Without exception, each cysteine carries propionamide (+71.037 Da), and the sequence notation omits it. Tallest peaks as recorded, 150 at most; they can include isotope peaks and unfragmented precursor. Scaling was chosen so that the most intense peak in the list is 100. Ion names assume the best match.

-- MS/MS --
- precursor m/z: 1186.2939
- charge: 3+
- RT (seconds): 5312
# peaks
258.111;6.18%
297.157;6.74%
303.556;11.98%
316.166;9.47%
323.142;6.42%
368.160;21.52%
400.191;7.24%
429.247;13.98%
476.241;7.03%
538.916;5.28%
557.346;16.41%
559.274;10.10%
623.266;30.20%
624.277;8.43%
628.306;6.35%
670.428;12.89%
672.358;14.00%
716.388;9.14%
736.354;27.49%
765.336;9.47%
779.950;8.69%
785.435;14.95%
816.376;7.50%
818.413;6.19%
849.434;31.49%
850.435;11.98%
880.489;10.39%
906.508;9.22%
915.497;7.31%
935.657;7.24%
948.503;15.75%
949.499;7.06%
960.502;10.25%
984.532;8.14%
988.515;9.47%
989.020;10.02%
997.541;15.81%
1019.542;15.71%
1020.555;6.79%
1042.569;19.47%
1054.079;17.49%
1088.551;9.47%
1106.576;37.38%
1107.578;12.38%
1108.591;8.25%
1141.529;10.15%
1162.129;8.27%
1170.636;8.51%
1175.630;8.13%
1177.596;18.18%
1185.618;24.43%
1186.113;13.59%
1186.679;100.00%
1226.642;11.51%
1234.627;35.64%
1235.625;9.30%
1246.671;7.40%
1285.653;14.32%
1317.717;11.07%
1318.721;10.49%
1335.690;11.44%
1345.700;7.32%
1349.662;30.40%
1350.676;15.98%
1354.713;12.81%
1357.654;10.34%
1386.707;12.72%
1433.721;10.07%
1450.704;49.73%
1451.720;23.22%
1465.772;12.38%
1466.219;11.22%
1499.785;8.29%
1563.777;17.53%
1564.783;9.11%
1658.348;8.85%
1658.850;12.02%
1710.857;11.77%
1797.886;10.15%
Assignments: 476.241 y4, 623.266 y5, 736.354 y6, 849.434 y7, 948.503 y8, 1019.542 y9, 1106.576 y10, 1177.596 y11, 1234.627 y12, 1349.662 y13, 1450.704 y14, 1563.777 y15, 1710.857 y16, 1797.886 y17, 1658.348 y32++, 557.346 b5, 670.428 b6, 779.950 b15++, 880.489 b17++, 997.541 b19++, 1054.079 b20++, 1162.129 b22++, 1354.713 b27++, 559.274 y5-CH4SO, 672.358 y6-CH4SO, 785.435 y7-CH4SO, 1042.569 y10-CH4SO, 1088.551 y10-H2O, 1170.636 y12-CH4SO, 1285.653 y13-CH4SO, 1386.707 y14-CH4SO, 1499.785 y15-CH4SO, 915.497 b18-NH3++, 1345.700 b27-H2O++, 316.166 PAF internal, 429.247 PAFI internal, 850.435 y7 M+1, 949.499 y8 M+1, 1020.555 y9 M+1, 1107.578 y10 M+1, 1108.591 y10 M+2, 1235.625 y12 M+1, 1350.676 y13 M+1, 1451.720 y14 M+1, 1564.783 y15 M+1, 1658.850 y32++ M+1
Possible peptides:
1) LKPAFIKPYGTVTAANSSFLTDGASAVLIM(ox)AEEK [firm]
PTMs: oxidation on M30 | Calculated mass: 3555.8535 Da | Precursor error: +1.8 ppm | Matched intensity: 63% | Cleavages seen: 18 of 33 | Protein's organism: Bos taurus | Precursor neutral mass: 3555.860 Da | Order not shown by the fragments: L1-K2, P3-F5, K7-A15, N16-S17, A31-K34

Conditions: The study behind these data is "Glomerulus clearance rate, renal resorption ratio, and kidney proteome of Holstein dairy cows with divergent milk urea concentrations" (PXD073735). Organism(s): Bos taurus. Protease for the digest: trypsin. The measurements were made on Q Exactive HF.